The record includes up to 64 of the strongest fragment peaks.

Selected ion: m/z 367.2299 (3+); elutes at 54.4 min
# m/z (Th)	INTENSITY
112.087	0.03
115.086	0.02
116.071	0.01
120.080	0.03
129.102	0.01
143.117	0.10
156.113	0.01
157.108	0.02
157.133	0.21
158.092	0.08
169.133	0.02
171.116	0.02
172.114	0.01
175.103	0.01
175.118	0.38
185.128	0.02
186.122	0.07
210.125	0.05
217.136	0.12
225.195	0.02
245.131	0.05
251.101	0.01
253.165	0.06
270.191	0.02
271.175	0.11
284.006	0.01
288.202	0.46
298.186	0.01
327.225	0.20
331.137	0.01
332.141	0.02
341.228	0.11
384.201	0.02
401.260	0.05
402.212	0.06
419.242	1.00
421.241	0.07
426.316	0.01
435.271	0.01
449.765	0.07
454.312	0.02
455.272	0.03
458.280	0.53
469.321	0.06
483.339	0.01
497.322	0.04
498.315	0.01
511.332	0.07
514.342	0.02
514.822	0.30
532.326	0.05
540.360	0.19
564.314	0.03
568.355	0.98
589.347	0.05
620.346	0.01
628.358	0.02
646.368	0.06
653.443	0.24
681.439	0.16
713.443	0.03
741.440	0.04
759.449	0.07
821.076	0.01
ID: AIRLGGIMLR (prob. 0.99)
PTMs: none | Elemental formula: C48H90N16O11S | Monoisotopic mass: 1098.6696 Da | Explained intensity: 83% | Cleavages seen: 9 of 9 | Protein's organism: Homo sapiens | Measured neutral mass: 1098.668 Da | Order taken from the database: none
Fragment annotation:
* 175.118 = y1
* 288.202 = y2
* 419.242 = y3
* 210.125 = y3 2+
* 532.326 = y4
* 589.347 = y5
* 646.368 = y6
* 759.449 = y7
* 458.280 = y8 2+
* 514.822 = y9 2+
* 185.128 = b2
* 341.228 = b3
* 171.116 = b3 2+
* 454.312 = b4
* 511.332 = b5
* 568.355 = b6
* 681.439 = b7
* 157.108 = y1-H2O
* 158.092 = y1-NH3
* 270.191 = y2-H2O
* 271.175 = y2-NH3
* 402.212 = y3-NH3
* 449.765 = y8-NH3 2+
* 157.133 = a2
* 426.316 = a4
* 483.339 = a5
* 540.360 = a6
* 653.443 = a7
* 217.136 = internal IM-CO
* 245.131 = internal IM
* 112.087 = R-NH3 immonium

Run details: Sample from Homo sapiens. Protease used: trypsin. For these spectra the fragmentation method was HCD.